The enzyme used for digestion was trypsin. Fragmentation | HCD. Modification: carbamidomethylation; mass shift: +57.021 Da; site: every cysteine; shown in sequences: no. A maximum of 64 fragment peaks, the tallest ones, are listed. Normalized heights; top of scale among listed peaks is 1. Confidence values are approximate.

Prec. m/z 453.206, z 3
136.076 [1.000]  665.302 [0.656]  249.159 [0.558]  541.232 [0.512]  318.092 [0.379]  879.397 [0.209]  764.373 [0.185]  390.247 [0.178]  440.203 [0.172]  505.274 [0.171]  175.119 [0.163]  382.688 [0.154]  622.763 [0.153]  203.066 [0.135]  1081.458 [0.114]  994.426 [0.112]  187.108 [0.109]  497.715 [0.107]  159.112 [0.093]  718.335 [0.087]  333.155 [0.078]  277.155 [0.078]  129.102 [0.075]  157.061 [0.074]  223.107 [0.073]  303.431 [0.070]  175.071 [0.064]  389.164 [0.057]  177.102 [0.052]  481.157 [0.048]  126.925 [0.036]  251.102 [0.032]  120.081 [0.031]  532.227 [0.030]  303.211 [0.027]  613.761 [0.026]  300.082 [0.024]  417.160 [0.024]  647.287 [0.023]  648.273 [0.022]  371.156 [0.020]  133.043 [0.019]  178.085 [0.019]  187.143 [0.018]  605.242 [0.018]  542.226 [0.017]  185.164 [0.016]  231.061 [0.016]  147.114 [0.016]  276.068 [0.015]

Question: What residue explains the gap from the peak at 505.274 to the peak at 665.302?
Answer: They sit 160.028 apart, and that matches cysteine (C) with carbamidomethylation (residue mass 160.031).

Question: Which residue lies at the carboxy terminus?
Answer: R, that is, arginine.

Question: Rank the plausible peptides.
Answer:
- LYSDDVCDSKR, confident, 99%

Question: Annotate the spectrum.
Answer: 133.043 (imm C(cam)) | 136.076 (imm Y) | 175.071 (internal-SD-CO) | 175.119 (y1+) | 203.066 (internal-SD) | 223.107 (internal-YS-CO) | 231.061 (internal-DD) | 249.159 (a2+) | 251.102 (internal-YS) | 277.155 (b2+) | 300.082 (internal-SDD-H2O) | 303.211 (y2+) | 318.092 (internal-SDD) | 333.155 (y5++) | 382.688 (y6++) | 390.247 (y3+) | 417.160 (internal-SDDV) | 440.203 (y7++) | 481.157 (internal-YSDD) | 497.715 (y8++) | 505.274 (y4+) | 532.227 (y9-H2O++) | 541.232 (y9++) | 613.761 (y10-H2O++) | 622.763 (y10++) | 647.287 (y5-H2O+) | 648.273 (y5-NH3+) | 665.302 (y5+) | 764.373 (y6+) | 879.397 (y7+) | 994.426 (y8+) | 1081.458 (y9+)

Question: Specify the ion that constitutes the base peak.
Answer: m/z 136.076 is assigned as imm Y, that is, the immonium ion of tyrosine.

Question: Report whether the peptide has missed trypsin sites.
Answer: 1; cleavage was missed after K10.

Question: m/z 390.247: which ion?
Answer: m/z 390.247 represents y3+, namely the last 3 residues (SKR), charge 1+.